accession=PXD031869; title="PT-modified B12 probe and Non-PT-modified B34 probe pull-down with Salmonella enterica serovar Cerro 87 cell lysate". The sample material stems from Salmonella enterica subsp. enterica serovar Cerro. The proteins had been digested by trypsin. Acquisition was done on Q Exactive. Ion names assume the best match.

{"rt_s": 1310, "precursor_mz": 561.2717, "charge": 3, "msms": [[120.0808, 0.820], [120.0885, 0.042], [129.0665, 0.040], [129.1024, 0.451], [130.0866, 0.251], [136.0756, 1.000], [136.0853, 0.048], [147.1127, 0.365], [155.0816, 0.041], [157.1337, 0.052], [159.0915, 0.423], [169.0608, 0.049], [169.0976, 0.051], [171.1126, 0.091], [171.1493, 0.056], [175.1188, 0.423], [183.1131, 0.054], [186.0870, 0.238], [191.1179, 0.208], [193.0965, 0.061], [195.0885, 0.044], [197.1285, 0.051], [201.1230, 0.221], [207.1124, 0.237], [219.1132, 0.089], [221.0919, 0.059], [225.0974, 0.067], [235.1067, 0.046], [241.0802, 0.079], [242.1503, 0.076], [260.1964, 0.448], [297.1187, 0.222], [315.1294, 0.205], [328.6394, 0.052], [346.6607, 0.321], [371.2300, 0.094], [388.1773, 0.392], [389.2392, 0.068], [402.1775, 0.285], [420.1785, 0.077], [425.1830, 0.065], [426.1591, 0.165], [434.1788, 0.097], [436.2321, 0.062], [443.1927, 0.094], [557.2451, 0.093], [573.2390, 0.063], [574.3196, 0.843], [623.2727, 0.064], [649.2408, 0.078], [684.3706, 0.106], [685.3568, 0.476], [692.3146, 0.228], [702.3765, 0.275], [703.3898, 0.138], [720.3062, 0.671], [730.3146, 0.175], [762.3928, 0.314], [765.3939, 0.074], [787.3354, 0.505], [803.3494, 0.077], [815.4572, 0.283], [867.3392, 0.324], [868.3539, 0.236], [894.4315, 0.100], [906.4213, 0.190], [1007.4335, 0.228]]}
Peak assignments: 120.0808 [imm(F)], 129.1024 [y1-H2O], 130.0866 [y1-NH3], 136.0756 [imm(Y)], 147.1127 [y1], 186.0870 [internal-QG], 191.1179 [a2], 193.0965 [internal-GY-CO], 195.0885 [internal-HG], 219.1132 [b2], 221.0919 [internal-GY], 225.0974 [internal-SH], 242.1503 [internal-LQ], 260.1964 [y2], 297.1187 [internal-GQE-H2O], 315.1294 [internal-GQE], 371.2300 [y3-H2O], 389.2392 [y3], 434.1788 [b8++], 557.2451 [b6], 574.3196 [y5], 684.3706 [y6-H2O], 685.3568 [y6-NH3], 692.3146 [a7], 702.3765 [y6], 720.3062 [b7], 803.3494 [b8-CH4SO], 815.4572 [y7], 867.3392 [b8]
Interpretation: FASHGGYM[+15.9949]LQGQELK (near certain)
Modified residues: oxidation on M8 | Chemical formula: C74H112N20O23S | Bond coverage: 9 of 14 | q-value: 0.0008 | Stretches of unproven order: F1-A2, S3-G6, G11-Q12